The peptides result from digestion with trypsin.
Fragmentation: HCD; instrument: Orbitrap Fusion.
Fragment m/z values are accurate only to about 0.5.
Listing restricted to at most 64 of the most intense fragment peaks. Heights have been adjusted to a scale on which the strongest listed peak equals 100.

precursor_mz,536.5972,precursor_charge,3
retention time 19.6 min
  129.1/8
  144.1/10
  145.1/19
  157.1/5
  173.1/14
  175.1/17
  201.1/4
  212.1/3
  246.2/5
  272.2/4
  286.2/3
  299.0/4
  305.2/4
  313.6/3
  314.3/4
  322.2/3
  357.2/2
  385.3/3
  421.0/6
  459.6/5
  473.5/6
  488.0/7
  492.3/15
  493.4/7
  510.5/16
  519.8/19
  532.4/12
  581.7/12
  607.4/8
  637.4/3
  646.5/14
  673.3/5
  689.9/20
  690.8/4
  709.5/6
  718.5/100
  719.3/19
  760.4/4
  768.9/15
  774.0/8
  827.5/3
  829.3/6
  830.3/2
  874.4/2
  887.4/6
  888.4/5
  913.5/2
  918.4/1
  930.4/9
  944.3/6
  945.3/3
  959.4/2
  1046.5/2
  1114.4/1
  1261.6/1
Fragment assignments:
ion	m/z
a2+	145.1
y1-H2O+	157.1
b2+	173.1
y1+	175.1
b3-H2O+	212.1
y2-NH3+	305.2
y2+	322.2
y4+	492.3
y4+ iso1	493.4
y9++	532.4
y10++	581.7
y5+	607.4
y11-H2O++	637.4
y11++	646.5
b7+	673.3
y12++	689.9
y13++	718.5
y14++	768.9
b8+	829.3
b8+ iso1	830.3
Possible sequences:
1) ATGSEVQRGDDGIFR (99%)
Modifications: none
Calculated monoisotopic mass: 1606.7699 Da
Share of listed intensity explained: 60%
Bond coverage: 12 of 14
Precursor neutral mass: 1606.770 Da